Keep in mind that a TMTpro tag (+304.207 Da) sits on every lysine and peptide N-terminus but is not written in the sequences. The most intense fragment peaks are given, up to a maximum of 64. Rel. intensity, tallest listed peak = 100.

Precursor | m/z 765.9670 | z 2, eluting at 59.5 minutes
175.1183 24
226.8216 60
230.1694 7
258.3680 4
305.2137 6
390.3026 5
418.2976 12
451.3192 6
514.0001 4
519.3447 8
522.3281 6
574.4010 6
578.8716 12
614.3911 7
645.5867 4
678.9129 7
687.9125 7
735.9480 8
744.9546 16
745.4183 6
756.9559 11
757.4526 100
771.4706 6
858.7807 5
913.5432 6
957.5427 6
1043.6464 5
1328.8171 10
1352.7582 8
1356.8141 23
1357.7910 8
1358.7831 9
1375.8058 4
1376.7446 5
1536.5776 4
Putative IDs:
  LRGEGLIIAER [99%]
Mods: only the fixed ones | Calculated mass: 1529.9214 Da | Mass error: -1.3 ppm | Backbone bonds with an ion: 7 of 10 | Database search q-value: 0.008 | From protein: ABC-type transporter involved in lipoprotein release (lolE, Q6MIL7) | Location: 226-236 | Taxon: Bdellovibrio bacteriovorus | Measured neutral mass: 1529.919 Da | Order taken from the database: G3-E4, G5-I7
What each peak is:
ion	m/z
y1	175.12
cleaved tag	305.21
a1	390.30
b1	418.30
b7++	522.33
b2	574.40
b8++	578.87
b9++	614.39
b10++	678.91
precursor-H2O++	756.96
precursor-NH3++	757.45
y7	771.47
b6-NH3	913.54
y9	957.54
b7	1043.65
a10	1328.82
b10	1356.81

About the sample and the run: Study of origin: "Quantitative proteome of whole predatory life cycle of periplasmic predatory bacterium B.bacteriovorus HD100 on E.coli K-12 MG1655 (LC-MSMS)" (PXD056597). Species of origin: Bdellovibrio bacteriovorus HD100. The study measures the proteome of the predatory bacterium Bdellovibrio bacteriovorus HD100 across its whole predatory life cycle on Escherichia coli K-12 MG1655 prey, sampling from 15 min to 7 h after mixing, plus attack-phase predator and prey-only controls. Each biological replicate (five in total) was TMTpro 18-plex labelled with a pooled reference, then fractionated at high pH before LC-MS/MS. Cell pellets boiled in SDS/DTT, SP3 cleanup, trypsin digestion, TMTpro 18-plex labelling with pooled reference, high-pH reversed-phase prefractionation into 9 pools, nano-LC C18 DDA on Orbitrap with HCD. enzyme=trypsin. Acquired on Orbitrap Fusion Lumos.